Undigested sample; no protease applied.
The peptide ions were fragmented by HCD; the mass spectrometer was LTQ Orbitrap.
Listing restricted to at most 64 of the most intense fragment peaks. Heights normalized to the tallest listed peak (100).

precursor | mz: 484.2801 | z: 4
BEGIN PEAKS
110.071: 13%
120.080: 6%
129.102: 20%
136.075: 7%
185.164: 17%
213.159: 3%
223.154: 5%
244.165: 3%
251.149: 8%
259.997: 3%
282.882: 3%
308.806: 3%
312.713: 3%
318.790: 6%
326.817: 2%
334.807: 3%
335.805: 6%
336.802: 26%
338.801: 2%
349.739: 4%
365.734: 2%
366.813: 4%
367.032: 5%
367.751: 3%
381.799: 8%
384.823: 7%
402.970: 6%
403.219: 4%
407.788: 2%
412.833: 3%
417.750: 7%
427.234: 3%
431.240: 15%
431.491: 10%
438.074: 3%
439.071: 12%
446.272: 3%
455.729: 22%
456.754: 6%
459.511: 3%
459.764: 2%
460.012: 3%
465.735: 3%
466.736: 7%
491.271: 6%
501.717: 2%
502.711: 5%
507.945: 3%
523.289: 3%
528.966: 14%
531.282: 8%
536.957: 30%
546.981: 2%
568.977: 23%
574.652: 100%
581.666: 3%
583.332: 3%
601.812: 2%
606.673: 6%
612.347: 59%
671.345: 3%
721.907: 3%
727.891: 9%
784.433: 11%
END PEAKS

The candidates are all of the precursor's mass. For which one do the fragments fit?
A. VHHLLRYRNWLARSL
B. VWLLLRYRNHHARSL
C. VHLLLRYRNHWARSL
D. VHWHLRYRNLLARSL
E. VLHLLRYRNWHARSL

E. b and y ions with a match: 2 for A, 3 for B, 5 for C, 2 for D and 8 for E.

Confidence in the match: 99%
Fragment matches: 446.272 y4 | 583.332 y5 +H | 601.812 y9++ | 491.271 y11+++ +LR | 528.966 y12+++ +L | 574.652 y13+++ +H | 431.240 y13++++ | 612.347 y14+++ +L | 459.511 y14++++ | 213.159 b2 +VL | 671.345 y10-NH3++ | 727.891 y11-NH3++ | 784.433 y12-NH3++ | 185.164 a2 | 223.154 LH-CO internal | 251.149 LH internal | 110.071 immonium H | 136.075 immonium Y | 431.491 y13++++ isotope | 459.764 y14++++ isotope | 460.012 y14++++ 2nd isotope